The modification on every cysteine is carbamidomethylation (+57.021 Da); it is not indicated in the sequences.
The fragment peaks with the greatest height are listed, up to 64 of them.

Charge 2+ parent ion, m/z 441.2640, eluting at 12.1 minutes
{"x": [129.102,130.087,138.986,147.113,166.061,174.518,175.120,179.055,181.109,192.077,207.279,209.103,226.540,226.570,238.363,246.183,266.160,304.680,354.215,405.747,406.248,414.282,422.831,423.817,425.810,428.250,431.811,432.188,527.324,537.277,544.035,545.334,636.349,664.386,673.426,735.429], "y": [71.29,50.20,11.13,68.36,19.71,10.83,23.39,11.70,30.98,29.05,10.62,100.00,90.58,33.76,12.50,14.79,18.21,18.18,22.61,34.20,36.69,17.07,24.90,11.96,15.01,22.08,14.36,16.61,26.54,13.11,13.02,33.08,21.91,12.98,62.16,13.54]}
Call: AHKEAVVK
Est. probability: 0.99
Mods: none
Theoretical neutral mass: 880.5131 Da
Precursor mass error: +0.4 ppm
Share of listed intensity explained: 56%
Cleavages seen: 6 of 7
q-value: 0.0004
Order not shown by the fragments: E4-A5
Annotation: {"129.102": "y1-H2O", "130.087": "y1-NH3", "147.113": "y1", "181.109": "a2", "209.103": "b2", "246.183": "y2", "266.160": "internal-HK", "405.747": "y7^2+", "428.250": "internal-KEAV", "527.324": "y5-H2O", "537.277": "b5", "545.334": "y5", "636.349": "b6", "673.426": "y6", "735.429": "b7"}

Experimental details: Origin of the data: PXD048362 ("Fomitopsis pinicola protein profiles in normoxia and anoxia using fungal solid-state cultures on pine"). Taxon: Fomitopsis pinicola. The digest was prepared with trypsin. The instrument used was Orbitrap Exploris 480.